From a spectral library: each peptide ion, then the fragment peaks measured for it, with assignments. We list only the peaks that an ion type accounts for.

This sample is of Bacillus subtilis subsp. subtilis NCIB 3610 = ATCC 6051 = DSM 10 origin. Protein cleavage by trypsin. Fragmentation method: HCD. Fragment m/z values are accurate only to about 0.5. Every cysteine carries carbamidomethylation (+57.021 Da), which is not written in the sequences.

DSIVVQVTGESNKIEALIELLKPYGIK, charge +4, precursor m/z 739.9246
203.0 = 206 b2 | 288.1 = 167 a3 | 298.1 = 999 b3-H2O | 316.2 = 698 b3 | 415.1 = 597 b4 | 416.2 = 174 b4 M+1 | 480.2 = 154 y4 | 514.4 = 275 b5
577.1 = 656 y5 or y15(3+) | 679.8 = 144 b13(2+) or y12(2+) | 706.0 = 634 y19(3+) | 772.6 = 400 y21(3+) | 815.5 = 726 y22(3+) | 818.3 = 229 y7 | 848.6 = 865 y23(3+) | 881.2 = 444 b24(3+) or y24(3+)
931.5 = 175 y8 | 965.3 = 143 y17(2+) | 1058.2 = 295 y19(2+) | 1060.7 = 295 y9 | 1108.9 = 571 y20(2+) | 1158.4 = 434 y21(2+)
Match confidence: almost certain

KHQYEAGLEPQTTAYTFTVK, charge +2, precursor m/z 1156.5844
246.2 = 255 y2 | 248.2 = 189 b2-H2O | 249.2 = 325 b2-NH3 | 266.2 = 999 b2 | 347.2 = 422 y3 | 376.2 = 303 b3-H2O | 377.2 = 446 b3-NH3 | 394.2 = 509 b3
395.3 = 131 b3 M+1 | 494.3 = 403 y4 | 540.2 = 223 b4-NH3 | 557.3 = 225 b4 | 595.2 = 454 y5 | 596.4 = 221 y5 M+1 | 668.2 = 129 b5-H2O | 669.2 = 191 b5-NH3
686.2 = 403 b5 | 687.2 = 205 b5 M+1 | 740.3 = 139 b6-NH3 or y6-H2O | 757.3 = 356 b6 | 758.4 = 539 y6 | 759.4 = 194 y6 M+1 | 814.3 = 163 b7 | 829.3 = 171 y7
927.3 = 420 b8 | 930.4 = 170 y8 | 1031.5 = 118 y9 | 1039.4 = 156 b9-NH3 | 1040.5 = 114 b9-NH3 M+1 | 1056.5 = 880 b9 | 1148.5 = 747 prec-NH3(2+)
Match confidence: almost certain

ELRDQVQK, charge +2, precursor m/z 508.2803
215.2 = 142 a2 | 257.2 = 378 y2-H2O | 258.1 = 575 y2-NH3 or b4(2+) | 275.1 = 261 y2 | 371.3 = 171 b6(2+) or a3 | 374.1 = 107 y3 | 399.2 = 127 b3 | 444.0 = 624 y7(2+)
485.2 = 127 y4-NH3 | 496.2 = 125 b4-H2O | 499.2 = 570 prec-H2O(2+) | 502.2 = 180 y4 | 514.2 = 388 b4 | 515.1 = 75 b4 M+1 | 624.2 = 209 b5-H2O | 625.1 = 104 b5-H2O M+1
642.2 = 767 b5 | 643.3 = 176 b5 M+1 | 723.4 = 215 b6-H2O | 724.4 = 86 b6-H2O M+1 | 741.3 = 999 b6 | 742.3 = 283 b6 M+1 | 773.3 = 72 y6 | 851.3 = 81 b7-H2O
869.3 = 768 b7 | 870.5 = 489 b7 M+1
Match confidence: almost certain

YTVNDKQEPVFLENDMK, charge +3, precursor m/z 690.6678
237.1 = 999 a2 | 247.1 = 554 b2-H2O | 265.1 = 629 b2 | 278.1 = 680 y2 | 375.2 = 160 y6(2+) or y3-H2O | 393.1 = 278 y3 | 490.1 = 189 y4-NH3 or b8(2+) | 507.3 = 672 y4
636.1 = 603 y5 | 637.1 = 216 y5 M+1 | 749.3 = 558 y6 | 903.9 = 198 y15(2+) | 995.4 = 174 y8 | 1092.5 = 413 y9
Match confidence: almost certain